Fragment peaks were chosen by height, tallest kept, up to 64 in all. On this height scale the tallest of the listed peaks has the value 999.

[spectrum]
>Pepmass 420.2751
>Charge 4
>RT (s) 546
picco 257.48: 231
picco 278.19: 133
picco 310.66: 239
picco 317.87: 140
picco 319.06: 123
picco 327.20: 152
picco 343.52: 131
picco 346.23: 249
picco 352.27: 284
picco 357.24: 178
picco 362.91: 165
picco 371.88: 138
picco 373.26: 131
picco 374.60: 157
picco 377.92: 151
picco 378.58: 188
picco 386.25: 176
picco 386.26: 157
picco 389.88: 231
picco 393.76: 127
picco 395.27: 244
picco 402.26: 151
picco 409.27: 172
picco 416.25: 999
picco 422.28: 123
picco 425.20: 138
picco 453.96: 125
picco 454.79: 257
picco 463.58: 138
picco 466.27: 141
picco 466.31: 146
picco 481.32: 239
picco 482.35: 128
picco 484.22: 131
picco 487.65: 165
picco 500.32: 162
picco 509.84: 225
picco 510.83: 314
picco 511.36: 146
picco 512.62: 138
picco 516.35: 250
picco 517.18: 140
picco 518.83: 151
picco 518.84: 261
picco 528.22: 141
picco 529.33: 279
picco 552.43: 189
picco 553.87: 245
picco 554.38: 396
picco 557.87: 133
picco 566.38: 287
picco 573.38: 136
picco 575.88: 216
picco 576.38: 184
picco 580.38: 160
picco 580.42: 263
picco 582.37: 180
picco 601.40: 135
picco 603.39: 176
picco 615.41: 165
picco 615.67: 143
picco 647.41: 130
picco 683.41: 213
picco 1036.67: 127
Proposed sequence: TKRPVTPKKLLPTKA
Conf.: near certain
PTMs: none
Elemental formula: C77H140N22O19
Error: +2.8 ppm
Intensity explained: 32%
Backbone bonds with an ion: 9 of 14
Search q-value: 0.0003
Protein: Calmodulin-regulated spectrin-associated protein 2 (Camsap2, Q8C1B1)
Protein positions: 1447-1461
Organism: Mus musculus
Assignments:
327.20	internal TPK
346.23	b(9)+++
386.25	b(3)+
416.25	y(4)+
453.96	b(12)+++
454.79	b(8)++
466.27	b(4)-NH3+
487.65	b(13)+++
518.84	b(9)++
529.33	y(5)+
554.38	a(5)+
566.38	b(10)-H2O++
582.37	b(5)+
683.41	b(6)+
1036.67	b(9)+

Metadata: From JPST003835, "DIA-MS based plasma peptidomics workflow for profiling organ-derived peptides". The material is from Mus musculus. No digest: the peptides were measured without adding a protease. Instrument for these spectra: timsTOF HT.